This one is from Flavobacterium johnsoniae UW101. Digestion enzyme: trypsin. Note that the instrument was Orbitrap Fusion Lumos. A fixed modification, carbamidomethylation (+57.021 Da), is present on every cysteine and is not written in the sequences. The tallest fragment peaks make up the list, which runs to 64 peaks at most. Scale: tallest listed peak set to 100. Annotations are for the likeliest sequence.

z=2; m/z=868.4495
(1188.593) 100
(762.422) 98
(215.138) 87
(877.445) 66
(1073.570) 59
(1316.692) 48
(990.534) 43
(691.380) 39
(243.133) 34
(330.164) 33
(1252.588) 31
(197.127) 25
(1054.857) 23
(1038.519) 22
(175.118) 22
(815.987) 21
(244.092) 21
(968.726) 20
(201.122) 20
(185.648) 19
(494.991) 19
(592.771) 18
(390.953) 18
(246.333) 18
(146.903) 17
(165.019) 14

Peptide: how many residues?
Length: 15 residues.

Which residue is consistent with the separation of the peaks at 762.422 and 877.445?
The gap is 115.023, which matches aspartate (D), residue mass 115.027.

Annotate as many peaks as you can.
175.12 y1 +R, 691.38 y6, 762.42 y7 +A, 877.45 y8 +D, 990.53 y9 +I, 1252.59 y11 +DM(ox), 243.13 b2 +EI, 1073.57 y10-CH4SO, 1188.59 y11-CH4SO, 1316.69 y12-CH4SO, 215.14 a2, 244.09 internal-DAG

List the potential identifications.
1. EIIKDM(ox)IDAGVNVFR (0.99)

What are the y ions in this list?
y1, y6, y7, y8, y9 and y11.

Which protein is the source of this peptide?
Pyruvate kinase (Fjoh_1141, A5FKV1), residues 21 to 35.